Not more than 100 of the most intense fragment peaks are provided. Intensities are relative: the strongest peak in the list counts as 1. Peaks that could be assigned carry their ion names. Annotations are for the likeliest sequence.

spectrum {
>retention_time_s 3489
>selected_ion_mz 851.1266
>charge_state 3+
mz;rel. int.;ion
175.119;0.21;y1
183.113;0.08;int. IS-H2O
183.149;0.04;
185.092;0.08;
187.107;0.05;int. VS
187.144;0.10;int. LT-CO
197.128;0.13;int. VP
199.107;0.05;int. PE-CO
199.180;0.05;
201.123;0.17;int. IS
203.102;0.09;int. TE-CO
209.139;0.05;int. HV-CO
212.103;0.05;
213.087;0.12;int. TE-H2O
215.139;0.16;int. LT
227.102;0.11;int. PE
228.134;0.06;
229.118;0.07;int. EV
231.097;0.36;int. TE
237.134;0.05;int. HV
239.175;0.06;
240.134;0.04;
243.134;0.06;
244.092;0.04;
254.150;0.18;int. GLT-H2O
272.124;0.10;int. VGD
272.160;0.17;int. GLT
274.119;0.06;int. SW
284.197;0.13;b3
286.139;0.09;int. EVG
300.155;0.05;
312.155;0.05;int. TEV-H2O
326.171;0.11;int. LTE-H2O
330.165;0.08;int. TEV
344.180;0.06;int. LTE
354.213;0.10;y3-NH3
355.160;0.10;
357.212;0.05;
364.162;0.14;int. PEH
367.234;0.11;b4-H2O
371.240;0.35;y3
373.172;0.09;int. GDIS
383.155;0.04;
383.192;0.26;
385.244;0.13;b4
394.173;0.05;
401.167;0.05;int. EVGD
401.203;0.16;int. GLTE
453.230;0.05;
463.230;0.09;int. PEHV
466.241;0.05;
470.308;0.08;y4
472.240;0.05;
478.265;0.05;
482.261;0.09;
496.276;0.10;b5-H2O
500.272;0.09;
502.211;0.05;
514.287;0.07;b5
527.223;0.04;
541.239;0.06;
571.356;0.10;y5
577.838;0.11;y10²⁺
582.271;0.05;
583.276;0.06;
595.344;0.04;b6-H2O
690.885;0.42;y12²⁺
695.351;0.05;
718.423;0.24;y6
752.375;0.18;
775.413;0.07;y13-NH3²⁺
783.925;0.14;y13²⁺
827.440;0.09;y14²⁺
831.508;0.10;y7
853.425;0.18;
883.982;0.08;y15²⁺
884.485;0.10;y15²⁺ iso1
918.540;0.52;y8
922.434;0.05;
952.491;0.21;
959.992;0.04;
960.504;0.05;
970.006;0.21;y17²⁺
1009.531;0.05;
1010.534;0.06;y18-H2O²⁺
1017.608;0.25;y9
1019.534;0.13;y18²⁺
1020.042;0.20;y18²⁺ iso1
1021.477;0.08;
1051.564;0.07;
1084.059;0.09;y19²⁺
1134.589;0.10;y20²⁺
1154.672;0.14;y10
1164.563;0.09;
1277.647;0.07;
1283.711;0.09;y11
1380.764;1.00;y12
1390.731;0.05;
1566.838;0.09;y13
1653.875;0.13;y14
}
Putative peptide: IGLTEVGDISWPEHVSIFTVPVR
P(correct): 99%
PTMs: none | Formula: C118H183N29O34 | Theoretical neutral mass: 2550.3482 Da | Precursor error: +3.8 ppm | Bond coverage: 18 of 22 | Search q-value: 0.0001 | Precursor neutral mass: 2550.358 Da

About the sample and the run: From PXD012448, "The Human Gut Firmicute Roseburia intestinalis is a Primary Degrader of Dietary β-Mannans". Sample: Roseburia intestinalis L1-82. Sample details: strain: L1-82; genome: PRJNA30005; medium: YCFA with 0.5% glucose; time: mid-exponential phase. The proteins underwent trypsin digestion. Peptides were fragmented with HCD and the spectra were recorded on Q Exactive.